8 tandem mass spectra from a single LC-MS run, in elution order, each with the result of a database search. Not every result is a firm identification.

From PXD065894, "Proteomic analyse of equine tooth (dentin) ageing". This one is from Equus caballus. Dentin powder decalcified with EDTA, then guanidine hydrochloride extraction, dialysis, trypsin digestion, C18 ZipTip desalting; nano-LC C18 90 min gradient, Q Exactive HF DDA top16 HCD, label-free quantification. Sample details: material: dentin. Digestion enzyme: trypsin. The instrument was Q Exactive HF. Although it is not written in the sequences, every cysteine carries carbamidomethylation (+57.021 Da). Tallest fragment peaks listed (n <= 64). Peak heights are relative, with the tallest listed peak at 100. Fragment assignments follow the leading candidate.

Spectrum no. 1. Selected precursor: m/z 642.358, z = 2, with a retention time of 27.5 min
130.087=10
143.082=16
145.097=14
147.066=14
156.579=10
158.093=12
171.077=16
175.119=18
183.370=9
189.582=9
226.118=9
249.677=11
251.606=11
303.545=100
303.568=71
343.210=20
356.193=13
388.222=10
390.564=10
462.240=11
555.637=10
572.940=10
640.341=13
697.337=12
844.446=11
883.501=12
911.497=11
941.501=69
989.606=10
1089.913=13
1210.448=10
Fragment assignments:
- 941.50: y9+
- 343.21: b3+
- 175.12: y1+
- 356.19: y3-NH3+
- 640.34: b6+
- 158.09: y1-NH3+
- 883.50: a9+
- 911.50: b9+
- 844.45: y8+
Top candidate: VSRPAQ(deam)LSAPTR, 85%
Elemental formula: C54H94N18O18
Bond coverage: 5 of 11

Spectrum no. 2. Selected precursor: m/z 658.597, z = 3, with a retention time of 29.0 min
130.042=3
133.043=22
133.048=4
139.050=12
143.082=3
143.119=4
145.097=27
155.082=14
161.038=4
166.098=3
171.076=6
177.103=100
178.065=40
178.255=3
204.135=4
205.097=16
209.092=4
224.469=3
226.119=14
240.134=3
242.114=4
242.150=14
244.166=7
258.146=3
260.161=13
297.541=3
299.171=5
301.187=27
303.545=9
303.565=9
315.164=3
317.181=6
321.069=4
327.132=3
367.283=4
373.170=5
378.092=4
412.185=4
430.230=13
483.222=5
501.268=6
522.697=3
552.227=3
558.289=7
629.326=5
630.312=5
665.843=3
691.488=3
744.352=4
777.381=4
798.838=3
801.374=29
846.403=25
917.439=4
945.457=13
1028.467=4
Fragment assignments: no assignments
Top candidate: none found

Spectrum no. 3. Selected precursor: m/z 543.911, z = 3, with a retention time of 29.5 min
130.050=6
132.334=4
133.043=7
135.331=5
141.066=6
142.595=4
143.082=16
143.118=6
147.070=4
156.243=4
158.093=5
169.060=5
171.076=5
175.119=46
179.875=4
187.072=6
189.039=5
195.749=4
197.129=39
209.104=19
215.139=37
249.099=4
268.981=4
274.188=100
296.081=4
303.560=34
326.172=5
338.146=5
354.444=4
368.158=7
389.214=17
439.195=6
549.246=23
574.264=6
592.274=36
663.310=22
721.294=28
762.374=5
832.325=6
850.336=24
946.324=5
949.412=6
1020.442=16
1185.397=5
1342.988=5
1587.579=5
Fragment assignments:
- 274.19: y2+
- 175.12: y1+
- 215.14: a2+
- 592.27: b5-H2O+
- 721.29: y6+
- 850.34: y7+
- 549.25: y4+
- 663.31: b6-H2O+
- 209.10: int. HA
- 389.21: y3+
- 1020.44: y9+
- 368.16: int. TQ(deam)H
- 133.04: imm C(cam)
- 832.33: y7-H2O+
- 187.07: int. EG
- 949.41: y8+
- 439.20: int. TQ(deam)HA
- 169.06: int. EG-H2O
- 158.09: y1-NH3+
- 762.37: b7-H2O+
- 326.17: b3-H2O+
- 338.15: int. Q(deam)HA
Top candidate: Q(deam)LTQ(deam)HAVEGDCDVR, 98%
Elemental formula: C65H104N20O27S
Bond coverage: 8 of 13

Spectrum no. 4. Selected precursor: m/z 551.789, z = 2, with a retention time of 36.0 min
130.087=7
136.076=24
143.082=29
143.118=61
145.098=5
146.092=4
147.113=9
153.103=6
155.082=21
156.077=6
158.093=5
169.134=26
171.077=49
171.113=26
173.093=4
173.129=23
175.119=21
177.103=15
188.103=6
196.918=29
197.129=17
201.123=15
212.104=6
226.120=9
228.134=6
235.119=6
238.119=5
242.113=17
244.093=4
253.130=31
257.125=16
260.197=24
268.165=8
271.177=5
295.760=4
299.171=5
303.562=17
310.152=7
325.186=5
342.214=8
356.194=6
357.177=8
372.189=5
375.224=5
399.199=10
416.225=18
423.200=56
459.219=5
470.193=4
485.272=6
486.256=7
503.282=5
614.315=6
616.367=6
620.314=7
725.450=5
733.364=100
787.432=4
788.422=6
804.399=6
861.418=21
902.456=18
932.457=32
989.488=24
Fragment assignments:
- 260.20: y2+
- 989.49: y9+
- 173.13: a2+
- 902.46: y8+
- 201.12: b2+
- 147.11: y1+
- 130.09: y1-NH3+
- 486.26: y4-NH3+
- 616.37: y5+
- 485.27: y4-H2O+
- 375.22: y3+
- 503.28: y4+
- 787.43: y7+
- 470.19: b5-NH3+
Top candidate: ISN(deam)GNIQDLK, 80% / ISNGN(deam)IQDLK, 5%
The site of the modification is ambiguous.

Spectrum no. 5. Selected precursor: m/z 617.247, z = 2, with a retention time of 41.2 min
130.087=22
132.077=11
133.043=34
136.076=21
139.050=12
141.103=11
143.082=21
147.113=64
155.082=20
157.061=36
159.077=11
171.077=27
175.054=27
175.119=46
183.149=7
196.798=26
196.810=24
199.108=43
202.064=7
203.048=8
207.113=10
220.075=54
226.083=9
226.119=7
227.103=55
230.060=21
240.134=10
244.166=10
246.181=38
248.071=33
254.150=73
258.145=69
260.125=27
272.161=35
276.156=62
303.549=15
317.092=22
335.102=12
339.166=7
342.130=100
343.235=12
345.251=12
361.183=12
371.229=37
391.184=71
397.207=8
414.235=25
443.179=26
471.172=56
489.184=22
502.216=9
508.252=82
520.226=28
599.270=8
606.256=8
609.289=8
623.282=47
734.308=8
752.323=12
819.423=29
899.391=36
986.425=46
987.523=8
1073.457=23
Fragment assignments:
- 508.25: y4+
- 220.08: a2+
- 623.28: y5+
- 175.12: y1+
- 986.43: y8+
- 899.39: y7+
- 133.04: a1+
- 248.07: b2+
- 1073.46: y9+
- 317.09: b3-H2O+
- 230.06: b2-H2O+
- 361.18: y3+
- 335.10: b3+
- 752.32: y6+
- 606.26: y5-NH3+
- 734.31: y6-H2O+
Top candidate: CSSFQ(deam)N(deam)FGER, 99%
Elemental formula: C51H72N14O20S
Bond coverage: 8 of 9

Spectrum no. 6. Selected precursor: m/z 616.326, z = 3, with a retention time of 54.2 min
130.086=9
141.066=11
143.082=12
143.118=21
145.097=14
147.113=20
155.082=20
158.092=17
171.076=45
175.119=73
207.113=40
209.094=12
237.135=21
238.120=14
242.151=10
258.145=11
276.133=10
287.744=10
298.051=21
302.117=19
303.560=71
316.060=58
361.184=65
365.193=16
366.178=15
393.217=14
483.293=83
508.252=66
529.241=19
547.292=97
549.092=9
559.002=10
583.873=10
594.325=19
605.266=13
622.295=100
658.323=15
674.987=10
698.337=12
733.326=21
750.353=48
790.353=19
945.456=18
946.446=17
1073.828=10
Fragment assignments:
- 547.29: y5+
- 237.14: b2+
- 147.11: y1+
- 529.24: b4+
- 790.35: b6+
- 946.45: b8+
- 366.18: b3+
- 658.32: y6-NH3+
- 130.09: y1-NH3+
Top candidate: VHQ(deam)YFNVGLIQP(ox)GMVK, 50% / VHQ(deam)YFNVGLIQPGM(ox)VK, 35%
The site of the modification is ambiguous.

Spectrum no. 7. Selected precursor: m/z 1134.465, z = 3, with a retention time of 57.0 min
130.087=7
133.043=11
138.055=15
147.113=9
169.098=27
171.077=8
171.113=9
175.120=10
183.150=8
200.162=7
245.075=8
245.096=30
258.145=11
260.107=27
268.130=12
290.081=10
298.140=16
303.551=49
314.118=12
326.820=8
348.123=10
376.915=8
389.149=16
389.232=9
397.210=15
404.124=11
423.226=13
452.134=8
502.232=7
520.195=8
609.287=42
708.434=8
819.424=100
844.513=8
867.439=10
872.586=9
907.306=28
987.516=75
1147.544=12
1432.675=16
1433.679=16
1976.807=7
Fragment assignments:
- 819.42: y7+
- 987.52: y9+
- 609.29: y5+
- 245.10: int. PM(ox)
- 260.11: b2+
- 169.10: int. PA
- 1433.68: y13+ isotope
- 389.15: b3+
- 1432.68: y13+
- 397.21: int. PIGE
- 423.23: y3+
- 1147.54: y10+
- 258.15: y2-H2O+
- 133.04: imm C(cam)
- 404.12: int. CQD
- 290.08: int. CE
- 171.11: int. IG
- 147.11: y1+
- 245.08: int. DE
- 130.09: y1-NH3+
- 502.23: b4+
Top candidate: VCELDENN(deam)SPM(ox)CVCQDPTSCPAPIGEFEK isolated at M+1, 20% / VCELDEN(deam)NSPM(ox)CVCQDPTSCPAPIGEFEK isolated at M+1, 20% / VCELDEN(deam)N(deam)SPM(ox)CVCQDPTSCPAPIGEFEK, 15% / VCELDENN(deam)SPM(ox)CVCQ(deam)DPTSCPAPIGEFEK, 10%

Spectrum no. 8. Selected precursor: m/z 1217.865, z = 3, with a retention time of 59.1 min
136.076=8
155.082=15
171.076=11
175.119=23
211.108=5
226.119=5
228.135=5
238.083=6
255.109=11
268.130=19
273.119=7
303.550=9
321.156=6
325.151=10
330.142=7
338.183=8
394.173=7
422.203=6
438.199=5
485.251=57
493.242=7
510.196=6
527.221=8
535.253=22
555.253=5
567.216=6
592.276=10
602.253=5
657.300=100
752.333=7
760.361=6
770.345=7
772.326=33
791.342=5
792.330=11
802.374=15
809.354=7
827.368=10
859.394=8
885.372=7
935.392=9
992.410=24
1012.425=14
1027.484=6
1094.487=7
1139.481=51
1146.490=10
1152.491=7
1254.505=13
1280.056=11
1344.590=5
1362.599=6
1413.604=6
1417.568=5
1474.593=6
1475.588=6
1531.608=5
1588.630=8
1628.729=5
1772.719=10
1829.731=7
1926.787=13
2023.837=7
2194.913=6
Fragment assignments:
- 657.30: y5+
- 485.25: y3+
- 1139.48: y9+
- 772.33: y6+
- 992.41: y8+
- 175.12: y1+
- 535.25: int. PP(ox)GPP(ox)G
- 268.13: int. GPP(ox)
- 155.08: int. GP
- 1012.43: y19++
- 1926.79: y18+
- 1254.51: y10+
- 255.11: b3-H2O+
- 171.08: int. P(ox)G
- 325.15: int. GPP(ox)G
- 1772.72: y16+
- 827.37: b10+
- 935.39: y7+
- 1588.63: y14+
- 527.22: b6-H2O+
- 136.08: imm Y
- 338.18: y2+
- 330.14: b4+
- 770.35: b9+
- 752.33: b9-H2O+
- 809.35: b10-H2O+
- 493.24: int. PAGPP(ox)G
- 273.12: b3+
- 2023.84: y19+
- 1829.73: y17+
- 1094.49: b13+
- 1475.59: y12+ isotope
- 321.16: y2-NH3+
- 1474.59: y12+
- 422.20: int. P(ox)GPPG
- 1628.73: b19+
- 226.12: int. GPA
- 1531.61: y13+
- 1417.57: y11+
- 438.20: int. P(ox)GPP(ox)G
- 602.25: b7+
- 211.11: int. PP(ox)
- 1344.59: b16-NH3+
Top candidate: GSQGSQGPAGPP(ox)GPP(ox)GPP(ox)GPPGPSGGGYDFGYDGDFYR, 55%